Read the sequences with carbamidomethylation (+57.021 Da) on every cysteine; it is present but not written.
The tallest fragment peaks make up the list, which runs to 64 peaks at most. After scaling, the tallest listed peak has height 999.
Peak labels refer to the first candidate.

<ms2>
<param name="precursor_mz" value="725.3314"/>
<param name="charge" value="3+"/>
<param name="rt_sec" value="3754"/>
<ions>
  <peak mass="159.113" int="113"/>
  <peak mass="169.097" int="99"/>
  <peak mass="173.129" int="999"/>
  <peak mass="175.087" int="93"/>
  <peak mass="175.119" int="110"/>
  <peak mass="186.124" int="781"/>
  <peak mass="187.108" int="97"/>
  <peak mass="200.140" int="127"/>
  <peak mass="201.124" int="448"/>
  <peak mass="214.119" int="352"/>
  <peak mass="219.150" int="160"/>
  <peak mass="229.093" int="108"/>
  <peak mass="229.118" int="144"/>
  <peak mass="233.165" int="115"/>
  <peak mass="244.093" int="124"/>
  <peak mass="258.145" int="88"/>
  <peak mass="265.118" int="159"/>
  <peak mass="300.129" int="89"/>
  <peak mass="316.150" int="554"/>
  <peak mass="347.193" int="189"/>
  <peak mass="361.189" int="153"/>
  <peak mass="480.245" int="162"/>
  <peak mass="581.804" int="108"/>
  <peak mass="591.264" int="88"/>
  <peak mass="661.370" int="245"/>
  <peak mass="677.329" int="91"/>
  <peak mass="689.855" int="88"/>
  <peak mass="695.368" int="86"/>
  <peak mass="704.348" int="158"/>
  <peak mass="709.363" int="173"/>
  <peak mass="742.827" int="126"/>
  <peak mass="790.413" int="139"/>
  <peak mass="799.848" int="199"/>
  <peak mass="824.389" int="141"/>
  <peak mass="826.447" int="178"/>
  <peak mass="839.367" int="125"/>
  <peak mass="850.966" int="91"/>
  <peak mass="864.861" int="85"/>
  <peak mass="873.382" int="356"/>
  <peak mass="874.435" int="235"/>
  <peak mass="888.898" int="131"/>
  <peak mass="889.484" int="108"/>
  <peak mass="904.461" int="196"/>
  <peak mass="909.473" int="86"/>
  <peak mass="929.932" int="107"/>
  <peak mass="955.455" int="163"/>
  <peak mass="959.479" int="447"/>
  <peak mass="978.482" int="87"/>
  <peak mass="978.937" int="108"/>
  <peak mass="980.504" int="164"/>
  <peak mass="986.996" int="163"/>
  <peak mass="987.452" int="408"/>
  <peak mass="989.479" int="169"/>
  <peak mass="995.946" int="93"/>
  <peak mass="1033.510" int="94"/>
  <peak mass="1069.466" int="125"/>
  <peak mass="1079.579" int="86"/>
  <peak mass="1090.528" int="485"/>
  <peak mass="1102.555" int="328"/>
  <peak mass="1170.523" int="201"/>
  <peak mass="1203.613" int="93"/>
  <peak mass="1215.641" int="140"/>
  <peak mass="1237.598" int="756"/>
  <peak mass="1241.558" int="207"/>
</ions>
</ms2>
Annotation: 709.363 is y5, 824.389 is y6, 1069.466 is y8, 1170.523 is y9, 1241.558 is y10, 742.827 is y12++, 799.848 is y13++, 873.382 is y14++, 929.932 is y15++, 201.124 is b2, 316.150 is b3, 258.145 is y2-H2O, 864.861 is y14-NH3++, 173.129 is a2
Candidate: SLDLFNNEATNMDNYREK
Confidence in the match: 99%
Mods: none
Formula: C91H140N26O34S
Calculated monoisotopic mass: 2172.9746 Da
Error: -1.0 ppm
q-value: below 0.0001
Stretches of unproven order: S1-L2, N7-E8, N11-M12, N14-K18
Likely also present: NVFGESDELIAEK (2+, m/z 725.86): 214.119 is b2, 347.193 is y3, 361.189 is b3, 904.461 is y8, 1033.510 is y9, 1090.528 is y10, 1237.598 is y11

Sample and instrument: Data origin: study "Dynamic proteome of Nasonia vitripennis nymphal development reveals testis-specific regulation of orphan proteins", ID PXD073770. The sample analysed here came from Nasonia vitripennis. The peptides come from proteins digested with trypsin. The measurements were made on Q Exactive HF.